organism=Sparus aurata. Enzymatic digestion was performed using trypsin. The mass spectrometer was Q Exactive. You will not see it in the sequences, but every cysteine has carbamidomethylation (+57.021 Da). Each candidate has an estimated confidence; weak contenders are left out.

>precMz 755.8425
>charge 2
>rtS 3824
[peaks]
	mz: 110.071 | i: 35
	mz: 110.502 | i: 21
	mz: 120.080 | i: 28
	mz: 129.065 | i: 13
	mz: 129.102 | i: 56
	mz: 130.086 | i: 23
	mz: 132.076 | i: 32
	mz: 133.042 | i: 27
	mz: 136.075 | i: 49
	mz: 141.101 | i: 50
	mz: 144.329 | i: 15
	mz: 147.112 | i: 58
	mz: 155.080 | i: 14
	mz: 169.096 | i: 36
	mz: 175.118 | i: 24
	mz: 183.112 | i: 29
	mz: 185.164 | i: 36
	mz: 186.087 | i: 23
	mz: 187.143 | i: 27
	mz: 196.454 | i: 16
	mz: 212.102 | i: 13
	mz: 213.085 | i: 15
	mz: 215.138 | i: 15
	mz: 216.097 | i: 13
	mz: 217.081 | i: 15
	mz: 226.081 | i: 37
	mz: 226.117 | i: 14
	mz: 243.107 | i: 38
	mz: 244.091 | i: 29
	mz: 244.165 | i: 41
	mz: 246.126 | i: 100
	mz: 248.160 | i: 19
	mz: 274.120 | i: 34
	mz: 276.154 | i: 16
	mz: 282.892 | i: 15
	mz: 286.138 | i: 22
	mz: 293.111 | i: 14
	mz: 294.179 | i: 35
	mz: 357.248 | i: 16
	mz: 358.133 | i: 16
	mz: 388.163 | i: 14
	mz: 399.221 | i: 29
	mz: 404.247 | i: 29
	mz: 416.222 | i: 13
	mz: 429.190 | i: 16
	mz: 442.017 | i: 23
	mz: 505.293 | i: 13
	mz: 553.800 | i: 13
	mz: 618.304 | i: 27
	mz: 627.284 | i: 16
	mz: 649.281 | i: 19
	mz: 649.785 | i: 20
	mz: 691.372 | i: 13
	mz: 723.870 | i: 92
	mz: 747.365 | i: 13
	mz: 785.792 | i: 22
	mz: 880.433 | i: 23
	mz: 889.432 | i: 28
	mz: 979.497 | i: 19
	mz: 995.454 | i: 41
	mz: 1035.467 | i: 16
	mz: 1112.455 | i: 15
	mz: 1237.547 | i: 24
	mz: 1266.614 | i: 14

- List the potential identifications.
  CLNQGCSWTGSIK - 99%

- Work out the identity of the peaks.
  * 129.102 = y1-H2O
* 130.086 = y1-NH3
* 133.042 = a1
* 147.112 = y1
* 246.126 = a2
* 274.120 = b2
* 388.163 = b3
* 404.247 = y4
* 505.293 = y5
* 691.372 = y6
* 995.454 = y9
* 1237.547 = y11

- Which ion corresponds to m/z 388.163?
  m/z 388.163 = b3; the first 3 residues (CLN), charge 1+.